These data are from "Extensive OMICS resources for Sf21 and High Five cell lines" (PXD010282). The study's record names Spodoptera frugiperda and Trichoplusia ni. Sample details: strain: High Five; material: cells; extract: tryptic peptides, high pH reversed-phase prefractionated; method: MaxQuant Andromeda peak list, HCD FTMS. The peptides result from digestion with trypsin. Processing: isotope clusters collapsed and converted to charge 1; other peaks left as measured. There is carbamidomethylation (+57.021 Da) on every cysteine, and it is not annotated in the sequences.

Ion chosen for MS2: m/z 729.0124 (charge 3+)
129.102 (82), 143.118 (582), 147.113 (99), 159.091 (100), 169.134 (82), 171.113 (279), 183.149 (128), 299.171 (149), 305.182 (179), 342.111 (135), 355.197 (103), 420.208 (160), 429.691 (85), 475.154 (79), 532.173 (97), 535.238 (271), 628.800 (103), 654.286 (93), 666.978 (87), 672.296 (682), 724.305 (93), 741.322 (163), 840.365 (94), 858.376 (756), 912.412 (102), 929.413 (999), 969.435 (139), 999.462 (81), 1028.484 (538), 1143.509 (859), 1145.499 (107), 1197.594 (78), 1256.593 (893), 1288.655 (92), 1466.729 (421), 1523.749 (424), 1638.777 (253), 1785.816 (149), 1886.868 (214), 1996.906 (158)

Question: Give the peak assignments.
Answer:
147.11 → y1
305.18 → y3
420.21 → y4
535.24 → y5
672.30 → y6
858.38 → y7
429.69 → y7^2
929.41 → y8
1028.48 → y9
1143.51 → y10
1256.59 → y11
628.80 → y11^2
1466.73 → y13
1523.75 → y14
1638.78 → y15
1785.82 → y16
1886.87 → y17
171.11 → b2
299.17 → b3
969.44 → b18^2
129.10 → y1-18
654.29 → y6-18
840.37 → y7-18
1996.91 → y18-18
912.41 → b9-17
143.12 → a2
159.09 → immonium W

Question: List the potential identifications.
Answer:
#1 AVQTM(ox)DGPILDVAWHDDGTK (prob. 99%)